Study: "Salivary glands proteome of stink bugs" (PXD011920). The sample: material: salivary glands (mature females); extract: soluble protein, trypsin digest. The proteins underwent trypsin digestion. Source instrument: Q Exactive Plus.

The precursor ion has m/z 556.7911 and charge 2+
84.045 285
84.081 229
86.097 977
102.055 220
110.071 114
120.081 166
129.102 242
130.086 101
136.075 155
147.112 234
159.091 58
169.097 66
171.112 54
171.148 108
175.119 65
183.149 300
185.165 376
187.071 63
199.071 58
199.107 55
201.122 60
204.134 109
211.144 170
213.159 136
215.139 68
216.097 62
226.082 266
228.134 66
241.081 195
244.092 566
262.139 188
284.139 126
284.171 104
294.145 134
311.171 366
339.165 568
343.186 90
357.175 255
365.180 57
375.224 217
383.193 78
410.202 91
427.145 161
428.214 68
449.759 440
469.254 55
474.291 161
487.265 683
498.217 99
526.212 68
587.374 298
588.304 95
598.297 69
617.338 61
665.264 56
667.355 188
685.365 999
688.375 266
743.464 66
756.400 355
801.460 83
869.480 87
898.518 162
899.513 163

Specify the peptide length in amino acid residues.
The peptide is 10 residues long.

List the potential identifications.
ENLAPTPWGK
Certainty: 99%
Other candidates: none found

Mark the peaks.
mz,ion
685.37,y6
86.10,immonium L/I
487.27,y4
339.17,b3-H2O
244.09,b2
756.40,y7
84.05,immonium E-H2O
226.08,b2-H2O
357.18,b3
129.10,y1-H2O
147.11,y1
84.08,immonium K-NH3
102.06,a1
667.36,y6-H2O
284.14,int PW
204.13,y2
130.09,y1-NH3
410.20,b4-H2O
343.19,y6++
869.48,y8
428.21,b4
228.13,int NL
169.10,int AP
216.10,a2
159.09,immonium W
199.11,int PT
469.25,y4-H2O
171.11,int PT-CO

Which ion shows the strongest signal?
The ion at m/z 685.365 is y6, corresponding to the last 6 residues (PTPWGK), charge 1+.